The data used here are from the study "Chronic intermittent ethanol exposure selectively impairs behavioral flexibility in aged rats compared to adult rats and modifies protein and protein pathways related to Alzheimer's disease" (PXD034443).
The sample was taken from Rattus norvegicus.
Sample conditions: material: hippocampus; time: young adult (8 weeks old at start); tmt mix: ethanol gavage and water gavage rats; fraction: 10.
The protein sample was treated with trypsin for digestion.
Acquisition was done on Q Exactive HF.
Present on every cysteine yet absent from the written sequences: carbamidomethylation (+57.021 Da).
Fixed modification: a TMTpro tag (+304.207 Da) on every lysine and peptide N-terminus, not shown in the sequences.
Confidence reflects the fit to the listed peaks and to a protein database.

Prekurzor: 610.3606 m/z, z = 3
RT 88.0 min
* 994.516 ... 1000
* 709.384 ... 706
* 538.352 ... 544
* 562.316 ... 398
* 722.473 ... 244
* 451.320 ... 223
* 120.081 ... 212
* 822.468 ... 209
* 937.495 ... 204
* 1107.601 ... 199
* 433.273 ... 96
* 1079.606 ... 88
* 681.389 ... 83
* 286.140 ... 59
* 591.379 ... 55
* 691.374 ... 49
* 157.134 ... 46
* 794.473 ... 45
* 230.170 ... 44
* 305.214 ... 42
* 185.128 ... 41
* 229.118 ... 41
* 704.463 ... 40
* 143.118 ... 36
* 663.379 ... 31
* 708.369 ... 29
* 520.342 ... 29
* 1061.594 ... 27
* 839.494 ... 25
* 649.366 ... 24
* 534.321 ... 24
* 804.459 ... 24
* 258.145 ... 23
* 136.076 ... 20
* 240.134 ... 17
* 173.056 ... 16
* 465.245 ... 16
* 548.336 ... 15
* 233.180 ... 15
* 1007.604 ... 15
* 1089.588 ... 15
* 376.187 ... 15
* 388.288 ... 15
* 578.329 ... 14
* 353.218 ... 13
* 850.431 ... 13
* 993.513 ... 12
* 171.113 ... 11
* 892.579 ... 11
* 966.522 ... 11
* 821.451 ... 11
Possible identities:
#1 QEFIDGILASK: 99%
Calculated monoisotopic mass: 1828.0591 Da | Mass error: +0.5 ppm | Explained intensity: 93% | Bonds covered: 9 of 10 | Protein's organism: Rattus norvegicus | Residues whose order the peaks leave open: L8-A9
Explained peaks: 120.081 imm(F) | 143.118 GI-CO internal | 157.134 LA-CO internal | 171.113 GI internal | 173.056 DG internal | 185.128 LA internal | 229.118 ID internal | 286.140 IDG internal | 305.214 cleaved tag | 376.187 FID internal | 433.273 b_1 | 451.320 y_1 | 520.342 y_2-H2O | 534.321 a_2 | 538.352 y_2 | 562.316 b_2 | 591.379 y_3-H2O | 681.389 a_3 | 691.374 b_3-H2O | 704.463 y_4-H2O | 709.384 b_3 | 722.473 y_4 | 794.473 a_4 | 804.459 b_4-H2O | 822.468 b_4 | 892.579 y_6 | 937.495 b_5 | 966.522 a_6 | 994.516 b_6 | 1007.604 y_7 | 1079.606 a_7 | 1089.588 b_7-H2O | 1107.601 b_7